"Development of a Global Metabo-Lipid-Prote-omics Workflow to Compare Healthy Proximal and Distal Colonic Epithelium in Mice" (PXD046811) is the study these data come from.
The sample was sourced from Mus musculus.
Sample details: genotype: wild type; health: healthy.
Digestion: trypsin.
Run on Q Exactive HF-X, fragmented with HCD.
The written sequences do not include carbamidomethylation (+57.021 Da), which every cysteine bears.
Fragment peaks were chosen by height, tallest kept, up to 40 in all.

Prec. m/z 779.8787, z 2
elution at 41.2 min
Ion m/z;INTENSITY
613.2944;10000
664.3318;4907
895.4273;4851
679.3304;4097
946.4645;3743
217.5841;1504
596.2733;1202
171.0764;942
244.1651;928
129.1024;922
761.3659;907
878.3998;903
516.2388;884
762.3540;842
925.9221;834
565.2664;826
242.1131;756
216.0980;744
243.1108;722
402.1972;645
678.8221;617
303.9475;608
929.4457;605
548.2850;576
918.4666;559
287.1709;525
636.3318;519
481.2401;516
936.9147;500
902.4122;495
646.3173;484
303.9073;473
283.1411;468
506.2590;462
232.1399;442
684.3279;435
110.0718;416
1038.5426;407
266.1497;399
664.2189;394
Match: TGKDYVPGQPPASQN [strong]
Modifications: none | Elemental formula: C67H103N19O24 | Mass error: +0.3 ppm | Intensity explained: 68% | Cleavages seen: 6 of 14 | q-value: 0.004 | Source protein: Bifunctional glutamate/proline--tRNA ligase (Eprs1, Q8CGC7) | Position in protein: 868-882 | Organism: Mus musculus | Observed mass: 1557.743 Da | Peptide ends: one end was not made by the enzyme | Stretches of unproven order: T1-K3, P7-Q9, P11-N15
Fragment assignments: 216.0980 -> SQ internal, 243.1108 -> y2-H2O, 266.1497 -> PPA internal, 283.1411 -> PGQ internal, 287.1709 -> b3, 402.1972 -> b4, 481.2401 -> PPASQ internal, 506.2590 -> KDYV internal, 516.2388 -> y5, 548.2850 -> PGQPPA internal, 565.2664 -> b5, 596.2733 -> y6-NH3, 613.2944 -> y6, 636.3318 -> a6, 646.3173 -> b6-H2O, 664.3318 -> b6, 878.3998 -> y9-NH3, 895.4273 -> y9, 918.4666 -> a9, 929.4457 -> b9-NH3, 946.4645 -> b9